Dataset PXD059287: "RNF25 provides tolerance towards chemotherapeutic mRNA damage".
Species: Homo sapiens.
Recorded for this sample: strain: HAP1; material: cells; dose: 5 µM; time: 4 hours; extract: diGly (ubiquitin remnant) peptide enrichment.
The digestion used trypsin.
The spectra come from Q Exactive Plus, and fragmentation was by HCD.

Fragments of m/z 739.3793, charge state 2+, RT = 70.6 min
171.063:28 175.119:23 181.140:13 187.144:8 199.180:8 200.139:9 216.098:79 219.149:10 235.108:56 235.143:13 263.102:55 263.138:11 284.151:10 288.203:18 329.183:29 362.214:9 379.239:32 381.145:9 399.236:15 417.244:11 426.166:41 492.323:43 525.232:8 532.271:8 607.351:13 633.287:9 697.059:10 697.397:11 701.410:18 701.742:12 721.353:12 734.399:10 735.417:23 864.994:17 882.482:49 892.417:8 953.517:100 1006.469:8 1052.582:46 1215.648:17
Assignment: DFYVAFQDLPTR(+6) [0.99]
Modifications: a heavy SILAC label on R12; Formula: C63[13C]6H98N16O20; Calculated monoisotopic mass: 1476.7345 Da; Mass error: +6.5 ppm; Intensity explained: 58%; Source protein: DNA replication licensing factor MCM6 (MCM6, Q14566); Measured neutral mass: 1476.744 Da; Order taken from the database: D1-F2, P10-T11
Marked peaks: 181.140 [y1]; 235.108 [a2]; 235.143 [internal-YV-28]; 263.102 [b2]; 263.138 [internal-YV]; 362.214 [y3-17]; 379.239 [y3]; 426.166 [b3]; 492.323 [y4]; 525.232 [b4]; 607.351 [y5]; 735.417 [y6]; 882.482 [y7]; 953.517 [y8]; 1052.582 [y9]; 1215.648 [y10]